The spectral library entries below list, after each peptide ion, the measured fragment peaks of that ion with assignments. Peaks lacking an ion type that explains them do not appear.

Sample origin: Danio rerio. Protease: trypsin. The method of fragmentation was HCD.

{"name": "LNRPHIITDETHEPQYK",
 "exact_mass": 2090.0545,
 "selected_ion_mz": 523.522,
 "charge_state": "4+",
 "MZ": [187.145, 197.129, 198.124, 199.181, 215.139, 217.082, 226.119, 227.176, 239.114, 245.077, 267.110, 292.167, 309.678, 346.126, 366.220, 384.236, 389.183, 401.198, 421.209, 422.762, 438.236, 451.723, 464.282, 473.285, 476.586, 505.264, 507.237, 516.242, 519.268, 519.599, 519.934, 521.794, 530.800, 535.289, 551.951, 573.757, 590.357, 594.636, 595.321, 615.275, 618.348, 624.282, 636.840, 645.847, 646.320, 660.000, 664.331, 680.824, 703.440, 731.435, 778.896, 801.391, 844.516, 891.452, 902.439, 1146.510, 1247.556, 1290.681],
 "int": [7, 6, 4, 12, 8, 13, 21, 5, 9, 5, 8, 4, 46, 8, 30, 11, 7, 15, 6, 13, 4, 12, 5, 7, 6, 8, 9, 6, 5, 9, 11, 4, 24, 65, 5, 7, 13, 4, 22, 6, 100, 30, 11, 12, 17, 6, 17, 18, 7, 20, 11, 14, 10, 5, 8, 7, 9, 5],
 "assignment": ["internal IT-CO", "internal IT-H2O", "internal PQ-CO", "internal II-CO", "internal IT", "internal TD", "internal PQ", "internal II", "internal TH", "internal DE", "internal HE", "y2-H2O", "b5^2+", "internal TDE", "b6^2+", "b3", "internal PQY", "y6^2+", "y3-NH3", "b7^2+", "y3", "y7^2+", "b8-H2O^2+", "b8^2+", "b12^3+", "internal NRPH", "y8-H2O^2+", "y8^2+", "p-NH3^4+", "b13^3+", "b13^3+ 13C", "b9-H2O^2+", "b9^2+", "y4", "b14^3+", "y9^2+", "a5", "b15^3+", "b10^2+", "y10-H2O^2+", "b5", "y10^2+", "b11-H2O^2+", "b11^2+", "y5-H2O", "y16^3+", "y5", "y11^2+", "a6", "b6", "b13^2+", "y6", "b7", "b15^2+", "y7", "y9", "y10", "b11"]}
P(correct): 0.99

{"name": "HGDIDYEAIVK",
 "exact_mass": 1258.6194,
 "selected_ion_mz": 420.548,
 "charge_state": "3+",
 "MZ": [136.076, 147.113, 157.134, 185.129, 195.088, 201.088, 201.124, 228.171, 229.119, 246.182, 265.119, 275.103, 284.198, 292.106, 293.114, 296.162, 310.116, 314.173, 359.266, 364.151, 395.205, 423.200, 430.304, 520.216, 538.227, 541.336, 559.346, 673.296, 683.280, 701.291, 722.413, 830.334, 901.372],
 "int": [100, 19, 5, 7, 7, 4, 2, 2, 1, 18, 2, 2, 1, 3, 4, 2, 16, 6, 5, 4, 6, 16, 13, 3, 30, 4, 9, 3, 1, 6, 5, 2, 1],
 "assignment": ["imm(Y)", "y1", "internal AI-CO", "internal AI", "b2", "internal EA", "internal DI-CO", "y2-H2O", "internal DI", "y2", "internal YE-CO", "internal YE-H2O", "internal AIV", "b3-H2O", "internal YE", "internal EAI-H2O", "b3", "internal EAI", "y3", "internal YEA", "a4", "b4", "y4", "b5-H2O", "b5", "y5-H2O", "y5", "a6", "b6-H2O", "b6", "y6", "b7", "b8"]}
P(correct): 0.99

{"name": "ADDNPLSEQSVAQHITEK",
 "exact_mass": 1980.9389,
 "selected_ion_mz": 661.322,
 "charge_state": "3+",
 "MZ": [159.077, 183.150, 187.072, 189.088, 199.072, 201.124, 202.083, 211.145, 212.104, 217.083, 230.078, 231.062, 240.100, 258.110, 258.146, 276.157, 280.166, 284.088, 298.177, 302.099, 327.130, 337.162, 345.106, 345.141, 377.204, 398.132, 399.115, 412.222, 413.726, 416.142, 427.220, 450.247, 463.260, 490.289, 496.169, 506.777, 555.282, 561.801, 562.293, 570.805, 609.253, 626.322, 627.348, 635.331, 669.838, 678.844, 735.386, 737.398, 738.384, 755.406, 774.908, 775.408, 783.911, 826.444, 925.513, 1012.545, 1123.578, 1140.604, 1251.643, 1269.649, 1338.674, 1339.662, 1356.680, 1469.770],
 "int": [39, 65, 67, 9, 6, 9, 9, 34, 7, 14, 24, 12, 7, 7, 9, 11, 9, 9, 22, 43, 19, 11, 14, 15, 54, 7, 13, 6, 12, 20, 12, 8, 6, 21, 18, 6, 13, 8, 19, 12, 8, 9, 48, 7, 10, 64, 22, 10, 10, 26, 15, 19, 100, 92, 28, 72, 19, 29, 6, 20, 9, 10, 54, 11],
 "assignment": ["a2", "internal PL-CO", "b2", "internal SE-CO", "internal SE-H2O", "internal LS", "internal DN-CO", "internal PL", "internal NP", "internal SE", "internal DN", "internal DD", "internal EQ-H2O", "internal EQ", "y2-H2O", "y2", "internal PLS-H2O", "b3-H2O", "internal PLS", "b3", "internal DNP", "internal AQH", "internal DDN", "internal SEQ", "y3", "b4-H2O", "b4-NH3", "internal NPLS", "y7^2+", "b4", "internal PLSE", "internal AQHI", "y8^2+", "y4", "b5-NH3", "y9^2+", "internal PLSEQ", "y10-H2O^2+", "y10-NH3^2+", "y10^2+", "b6-NH3", "y11-H2O^2+", "y5", "y11^2+", "y12-H2O^2+", "y12^2+", "y13^2+", "y6-H2O", "y6-NH3", "y6", "y14-H2O^2+", "y14-H2O^2+ 13C", "y14^2+", "y7", "y8", "y9", "y10-NH3", "y10", "y11-H2O", "y11", "y12-H2O", "y12-NH3", "y12", "y13"]}
P(correct): 0.99

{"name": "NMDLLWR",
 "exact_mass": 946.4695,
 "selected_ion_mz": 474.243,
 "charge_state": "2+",
 "MZ": [104.053, 158.093, 159.092, 175.119, 201.124, 218.096, 219.080, 229.065, 229.119, 246.091, 247.076, 300.172, 342.204, 344.091, 344.173, 360.160, 361.119, 361.199, 417.219, 457.258, 587.368, 684.384, 685.371, 702.395, 833.436],
 "int": [16, 5, 7, 27, 3, 32, 4, 12, 4, 14, 3, 4, 4, 2, 18, 2, 8, 27, 1, 4, 62, 4, 3, 100, 12],
 "assignment": ["imm(M)", "y1-NH3", "imm(W)", "y1", "internal DL-CO", "a2", "internal MD-CO", "b2-NH3", "internal DL", "b2", "internal MD", "internal LW", "internal DLL", "b3-NH3", "y2-NH3", "internal MDL", "b3", "y2", "y6^2+", "y3-NH3", "y4", "y5-H2O", "y5-NH3", "y5", "y6"]}
P(correct): 0.99